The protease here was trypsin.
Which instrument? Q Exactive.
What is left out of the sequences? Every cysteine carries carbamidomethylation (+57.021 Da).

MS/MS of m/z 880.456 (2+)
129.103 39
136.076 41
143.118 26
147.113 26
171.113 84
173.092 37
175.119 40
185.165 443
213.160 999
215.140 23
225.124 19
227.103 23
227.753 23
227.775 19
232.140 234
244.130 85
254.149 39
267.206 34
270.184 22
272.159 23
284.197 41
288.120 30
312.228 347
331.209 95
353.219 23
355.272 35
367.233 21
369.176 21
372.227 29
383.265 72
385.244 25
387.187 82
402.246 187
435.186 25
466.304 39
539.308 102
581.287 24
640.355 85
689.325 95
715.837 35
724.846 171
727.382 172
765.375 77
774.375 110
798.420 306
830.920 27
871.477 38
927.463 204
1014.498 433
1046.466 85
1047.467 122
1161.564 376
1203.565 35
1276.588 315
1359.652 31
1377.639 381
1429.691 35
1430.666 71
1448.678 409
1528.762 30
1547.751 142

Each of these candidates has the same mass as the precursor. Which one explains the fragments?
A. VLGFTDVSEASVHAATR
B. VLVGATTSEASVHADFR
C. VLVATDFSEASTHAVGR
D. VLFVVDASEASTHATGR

VLVATDFSEASTHAVGR (C). Counting the matched b and y ions gives 6 for A, 8 for B, 25 for C and 7 for D.

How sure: firm
Labelled peaks:
mz,ion
213.16,b2+
185.17,a2+
1014.50,y10+
1448.68,y14+
1377.64,y13+
1161.56,y11+
312.23,b3+
1276.59,y12+
798.42,y8+
232.14,y2+
927.46,y9+
402.25,y4+
727.38,y7+
724.85,y14++
1547.75,y15+
774.38,y15++
539.31,y5+
689.33,y13++
331.21,y3+
640.36,y6+
171.11,int VA
387.19,int VATD
765.38,y15-H2O++
383.27,b4+
1430.67,y14-H2O+
284.20,int LVA
175.12,y1+
466.30,b5-H2O+
254.15,int VAT-H2O
173.09,int AT
355.27,a4+
1429.69,b14+
715.84,y14-H2O++
288.12,int ATD
1528.76,b15+
830.92,y16++
143.12,int VA-CO
435.19,int ATDF
385.24,int LVAT
581.29,y11++
272.16,int VAT